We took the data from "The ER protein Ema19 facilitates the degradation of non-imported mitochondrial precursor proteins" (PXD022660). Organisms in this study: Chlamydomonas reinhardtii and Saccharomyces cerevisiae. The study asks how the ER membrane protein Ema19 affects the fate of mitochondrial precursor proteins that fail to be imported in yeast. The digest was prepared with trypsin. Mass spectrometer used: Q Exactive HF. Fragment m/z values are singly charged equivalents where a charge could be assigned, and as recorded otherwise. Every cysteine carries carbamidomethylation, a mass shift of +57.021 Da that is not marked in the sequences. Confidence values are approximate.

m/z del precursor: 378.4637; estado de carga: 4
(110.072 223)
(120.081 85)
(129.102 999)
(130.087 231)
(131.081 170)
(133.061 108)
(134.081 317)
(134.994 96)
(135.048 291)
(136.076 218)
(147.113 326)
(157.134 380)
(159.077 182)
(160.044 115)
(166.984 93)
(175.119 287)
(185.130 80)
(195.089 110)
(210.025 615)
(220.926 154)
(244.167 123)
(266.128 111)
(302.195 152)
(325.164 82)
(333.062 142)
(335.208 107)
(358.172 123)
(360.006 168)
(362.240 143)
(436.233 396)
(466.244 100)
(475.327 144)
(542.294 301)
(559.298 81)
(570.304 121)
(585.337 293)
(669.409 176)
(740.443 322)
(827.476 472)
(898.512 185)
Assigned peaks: [(147.113, "y1 +K"), (362.240, "y3 +SK"), (475.327, "y4 +I"), (669.409, "y6 +GH"), (335.208, "y6++"), (740.443, "y7 +A"), (827.476, "y8 +S"), (898.512, "y9 +A"), (185.130, "b2 +AL"), (542.294, "b5 +KND"), (129.102, "y1-H2O"), (130.087, "y1-NH3"), (157.134, "a2"), (266.128, "int. AGH"), (358.172, "int. KND"), (110.072, "Imm-H")]
Proposed sequence: ALKNDAASAGHISKK
Estimated confidence: high, 99%
Runners-up: none found
Chemical formula: C64H111N21O21; Bond coverage: 9 of 14; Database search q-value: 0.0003; Source protein: Cysteine--tRNA ligase (YNL247W, P53852); Location: 489-503; Organism: Saccharomyces cerevisiae; Order taken from the database: A1-L2, K3-D5, G10-H11, S13-K14